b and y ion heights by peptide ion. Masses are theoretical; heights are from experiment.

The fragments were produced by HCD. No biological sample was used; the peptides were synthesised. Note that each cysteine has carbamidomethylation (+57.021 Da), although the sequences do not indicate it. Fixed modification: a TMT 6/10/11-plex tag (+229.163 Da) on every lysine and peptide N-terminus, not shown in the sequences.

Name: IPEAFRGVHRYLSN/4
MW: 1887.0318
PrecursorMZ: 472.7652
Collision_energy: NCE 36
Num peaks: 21
133.061 41 y1+
220.093 9 y2+
343.254 100 b1+
412.907 1 b9+++
440.307 1 b2+
464.940 61 b10+++
500.793 9 b7++
519.295 30 b11+++
550.327 15 b8++
556.989 22 b12+++
569.350 29 b3+
586.000 31 b13+++
618.856 10 b9++
624.833 3 y10++
640.387 8 b4+
652.341 17 y5+
660.352 7 y11++
724.873 4 y12++
773.400 2 y13++
778.438 1 b11++
787.455 4 b5+

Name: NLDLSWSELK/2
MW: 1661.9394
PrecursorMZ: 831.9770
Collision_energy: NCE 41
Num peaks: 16
344.213 76 b1+
376.276 47 y1+
457.297 19 b2+
489.360 26 y2+
572.324 100 b3+
618.402 8 y3+
685.408 18 b4+
705.434 14 y4+
772.440 18 b5+
891.514 6 y5+
958.520 3 b6+
978.546 6 y6+
1045.552 3 b7+
1091.630 4 y7+
1174.594 4 b8+
1206.657 2 y8+

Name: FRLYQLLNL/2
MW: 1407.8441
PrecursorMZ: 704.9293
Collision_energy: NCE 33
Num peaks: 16
132.102 3 y1+
246.145 25 y2+
359.229 4 y3+
377.239 1 b1+
405.247 3 b4++
469.276 24 b5++
525.819 52 b6++
533.340 4 b2+
582.361 84 b7++
639.382 100 b8++
809.487 3 b4+
937.546 9 b5+
1032.620 2 y8+
1050.630 14 b6+
1163.714 17 b7+
1277.757 3 b8+

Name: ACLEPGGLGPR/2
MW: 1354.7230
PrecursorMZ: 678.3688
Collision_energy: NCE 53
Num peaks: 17
175.119 39 y1+
272.172 18 y2+
301.207 85 b1+
327.190 1 y7++
329.193 15 y3+
442.277 5 y4+
461.238 100 b2+
499.299 4 y5+
556.320 3 y6+
574.322 24 b3+
653.373 30 y7+
703.365 26 b4+
782.416 1 y8+
800.417 2 b5+
857.439 4 b6+
895.500 1 y9+
914.460 3 b7+

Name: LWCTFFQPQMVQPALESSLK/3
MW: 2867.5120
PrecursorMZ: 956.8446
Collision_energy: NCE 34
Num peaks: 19
343.254 9 b1+
376.276 48 y1+
489.360 17 y2+
529.334 6 b2+
537.324 12 y8++
576.392 22 y3+
663.424 44 y4+
689.364 6 b3+
790.412 17 b4+
792.466 29 y5+
905.551 16 y6+
937.480 46 b5+
976.588 10 y7+
1073.640 100 y8+
1084.549 25 b6+
1201.699 15 y9+
1212.607 86 b7+
1300.767 6 y10+
1437.719 5 b9+

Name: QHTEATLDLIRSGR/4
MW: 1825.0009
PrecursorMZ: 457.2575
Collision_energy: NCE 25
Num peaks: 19
175.119 5 y1+
248.147 21 b2++
298.671 28 b3++
319.172 2 y3+
351.224 65 y6++
358.229 12 b1+
363.193 26 b4++
398.711 9 b5++
408.738 7 y7++
444.581 9 y12+++
449.235 9 b6++
465.280 12 y8++
495.288 35 b2+
515.804 30 y9++
551.322 100 y10++
563.291 28 b8++
615.844 70 y11++
666.367 33 y12++
725.378 2 b4+

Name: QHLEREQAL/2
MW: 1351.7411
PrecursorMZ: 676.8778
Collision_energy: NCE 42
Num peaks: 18
132.102 18 y1+
203.139 9 y2+
331.198 3 y3+
358.229 100 b1+
369.211 27 b4++
429.738 5 y7++
447.261 32 b5++
495.288 98 b2+
511.783 43 b6++
575.812 35 b7++
608.372 44 b3+
611.331 9 b8++
616.341 43 y5+
737.414 37 b4+
745.384 26 y6+
858.468 33 y7+
995.527 59 y8+
1022.558 3 b6+

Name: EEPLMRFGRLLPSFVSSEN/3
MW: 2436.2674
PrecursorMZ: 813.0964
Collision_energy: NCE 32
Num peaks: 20
133.061 50 y1+
262.103 19 y2+
349.135 8 y3+
359.213 23 b1+
436.167 15 y4+
488.255 100 b2+
493.271 35 b6++
585.308 4 b3+
595.315 8 b8++
673.366 23 b9++
698.392 19 b4+
729.908 12 b10++
786.450 31 b11++
866.389 19 y8+
878.492 8 b13++
952.027 15 b14++
975.517 35 y17++
1001.561 12 b15++
1153.114 12 b18++
1452.748 8 y13+